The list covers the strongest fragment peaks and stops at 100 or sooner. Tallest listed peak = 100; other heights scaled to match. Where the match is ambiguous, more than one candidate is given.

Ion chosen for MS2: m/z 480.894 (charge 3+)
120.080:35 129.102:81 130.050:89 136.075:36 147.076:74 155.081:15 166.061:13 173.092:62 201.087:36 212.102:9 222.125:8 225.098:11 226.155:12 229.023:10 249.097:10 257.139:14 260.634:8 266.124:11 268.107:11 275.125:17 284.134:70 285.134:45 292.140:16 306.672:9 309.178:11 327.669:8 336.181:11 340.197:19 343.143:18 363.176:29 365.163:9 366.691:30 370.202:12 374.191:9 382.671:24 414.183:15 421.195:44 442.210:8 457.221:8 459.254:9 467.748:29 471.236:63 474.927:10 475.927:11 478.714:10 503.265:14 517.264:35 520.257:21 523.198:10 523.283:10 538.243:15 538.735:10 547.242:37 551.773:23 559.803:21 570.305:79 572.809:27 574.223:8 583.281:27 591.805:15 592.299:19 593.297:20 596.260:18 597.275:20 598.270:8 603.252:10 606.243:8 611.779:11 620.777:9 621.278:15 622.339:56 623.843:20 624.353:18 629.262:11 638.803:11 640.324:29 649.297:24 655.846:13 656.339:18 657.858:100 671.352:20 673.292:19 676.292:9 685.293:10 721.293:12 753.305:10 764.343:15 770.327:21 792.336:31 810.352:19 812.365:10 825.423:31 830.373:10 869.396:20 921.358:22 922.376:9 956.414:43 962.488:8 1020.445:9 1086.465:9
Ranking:
  KPNMVTPGHAC[+57.0215]TQ (prob. 0.99)
PTMs: carbamidomethylation on C11
Theoretical neutral mass: 1439.6650 Da
Matched intensity: 26%
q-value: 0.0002
Organism: Homo sapiens
Measured neutral mass: 1439.660 Da
Residues the ladder does not order: K1-P2, P7-G8
Labelled peaks: 130.050 [y1-NH3]; 570.305 [b5]; 147.076 [y1]; 471.236 [b4]; 517.264 [b10 2+]; 825.423 [b8]; 363.176 [int PGHA]; 770.327 [y7]; 597.275 [b11 2+]; 671.352 [b6]; 340.197 [b3]; 343.143 [int PNM]; 292.140 [int PGH]; 226.155 [b2]; 266.124 [int GHA]; 336.181 [b6 2+]; 638.803 [b12-H2O 2+]; 327.669 [b6-NH3 2+]; 442.210 [int PNMV]; 962.488 [b9]

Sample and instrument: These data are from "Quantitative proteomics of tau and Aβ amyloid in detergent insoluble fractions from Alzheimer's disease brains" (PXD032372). Organism: Homo sapiens. Recorded for this sample: material: frontal cortex; clinical group: Alzheimer's disease. Digested with Lys-N. Measured on Orbitrap Eclipse (HCD).